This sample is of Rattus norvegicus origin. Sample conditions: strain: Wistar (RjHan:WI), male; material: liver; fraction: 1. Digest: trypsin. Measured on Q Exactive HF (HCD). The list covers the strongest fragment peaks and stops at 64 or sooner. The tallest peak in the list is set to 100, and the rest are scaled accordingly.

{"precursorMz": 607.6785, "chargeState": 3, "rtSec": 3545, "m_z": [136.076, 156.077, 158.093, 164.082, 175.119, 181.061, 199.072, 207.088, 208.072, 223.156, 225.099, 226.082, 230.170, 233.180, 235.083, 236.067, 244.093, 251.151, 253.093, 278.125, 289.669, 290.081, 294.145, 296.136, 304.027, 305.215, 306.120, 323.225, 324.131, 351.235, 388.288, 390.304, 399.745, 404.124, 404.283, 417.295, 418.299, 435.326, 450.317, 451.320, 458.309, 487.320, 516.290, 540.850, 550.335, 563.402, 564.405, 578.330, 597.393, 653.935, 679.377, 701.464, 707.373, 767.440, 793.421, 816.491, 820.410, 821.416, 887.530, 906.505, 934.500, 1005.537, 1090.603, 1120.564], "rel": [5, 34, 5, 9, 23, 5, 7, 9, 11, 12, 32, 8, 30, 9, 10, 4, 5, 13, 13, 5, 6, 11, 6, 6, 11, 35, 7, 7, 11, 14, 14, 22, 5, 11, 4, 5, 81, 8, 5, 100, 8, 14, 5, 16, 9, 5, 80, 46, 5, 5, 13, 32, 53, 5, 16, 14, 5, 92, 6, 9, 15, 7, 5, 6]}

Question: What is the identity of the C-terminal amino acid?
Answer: Lysine [K].

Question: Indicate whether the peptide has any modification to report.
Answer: Yes; a TMTpro tag on the N-terminus, carbamidomethylation on C2, deamidation on N7 and a TMTpro tag on K10.

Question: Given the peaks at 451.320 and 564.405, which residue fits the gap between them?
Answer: For a gap of 113.085, the match is leucine or isoleucine (L/I), with residue mass 113.084.

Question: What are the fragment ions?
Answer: 223.156 -> int. HL-28 | 225.099 -> int. N(+0.98)H-28 | 226.082 -> int. EN-18 | 244.093 -> int. EN | 251.151 -> int. HL | 253.093 -> int. N(+0.98)H | 290.081 -> int. C(+57.02)E | 305.215 -> whole tag | 324.131 -> int. AN(+0.98)H | 351.235 -> y3^2 | 390.304 -> a1 | 404.124 -> int. C(+57.02)EN | 418.299 -> b1 | 451.320 -> y1 | 550.335 -> a2 | 564.405 -> y2 | 578.330 -> b2 | 679.377 -> a3 | 701.464 -> y3 | 707.373 -> b3 | 793.421 -> a4 | 816.491 -> y4 | 821.416 -> b4 | 887.530 -> y5 | 906.505 -> a5 | 934.500 -> b5 | 1005.537 -> b6 | 1120.564 -> b7

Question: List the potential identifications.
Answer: (+304.21)-LC(+57.02)ENIAN(+0.98)HLK(+304.21) 0.99

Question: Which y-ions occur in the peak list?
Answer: y1, y2, y3, y4 and y5.